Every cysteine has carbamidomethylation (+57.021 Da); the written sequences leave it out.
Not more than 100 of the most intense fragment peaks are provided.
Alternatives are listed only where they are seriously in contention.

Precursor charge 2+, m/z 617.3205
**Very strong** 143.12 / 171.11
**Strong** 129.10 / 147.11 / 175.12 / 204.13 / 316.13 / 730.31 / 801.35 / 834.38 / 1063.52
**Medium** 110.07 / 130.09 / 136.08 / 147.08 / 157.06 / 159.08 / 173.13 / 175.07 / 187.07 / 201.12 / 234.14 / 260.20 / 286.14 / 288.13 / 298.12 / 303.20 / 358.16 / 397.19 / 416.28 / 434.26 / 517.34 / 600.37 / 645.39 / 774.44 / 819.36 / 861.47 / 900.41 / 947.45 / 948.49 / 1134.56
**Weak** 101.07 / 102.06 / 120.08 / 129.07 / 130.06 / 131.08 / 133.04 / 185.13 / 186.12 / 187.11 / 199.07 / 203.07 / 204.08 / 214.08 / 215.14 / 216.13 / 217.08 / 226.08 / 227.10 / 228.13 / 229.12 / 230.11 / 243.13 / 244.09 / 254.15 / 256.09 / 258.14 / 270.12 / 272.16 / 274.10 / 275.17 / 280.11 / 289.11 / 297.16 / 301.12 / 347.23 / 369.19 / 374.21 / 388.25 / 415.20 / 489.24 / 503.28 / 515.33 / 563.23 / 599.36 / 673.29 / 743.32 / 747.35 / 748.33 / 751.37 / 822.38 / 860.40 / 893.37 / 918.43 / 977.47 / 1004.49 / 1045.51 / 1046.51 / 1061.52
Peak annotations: 147.11 y1 +K; 204.13 y2 +G; 303.20 y3 +V; 416.28 y4 +L; 517.34 y5 +T; 645.39 y6 +Q; 774.44 y7 +E; 861.47 y8 +S; 948.49 y9 +S; 1063.52 y10 +D; 1134.56 y11 +A; 171.11 b2 +VA; 286.14 b3 +D; 129.10 y1-H2O; 130.09 y1-NH3; 186.12 y2-H2O; 187.11 y2-NH3; 1045.51 y10-H2O; 1046.51 y10-NH3; 143.12 a2; 258.14 a3; 101.07 Q immonium; 102.06 E immonium
Top candidate: VADSSEQTLVGK - 99%
Modifications: none; Formula: C51H88N14O21; Share of listed intensity explained: 39%

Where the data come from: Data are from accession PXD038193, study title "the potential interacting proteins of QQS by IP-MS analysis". The sample under study is from Arabidopsis thaliana. Digestion of the proteins employed trypsin. Tandem mass spectra were obtained on LTQ by means of HCD fragmentation.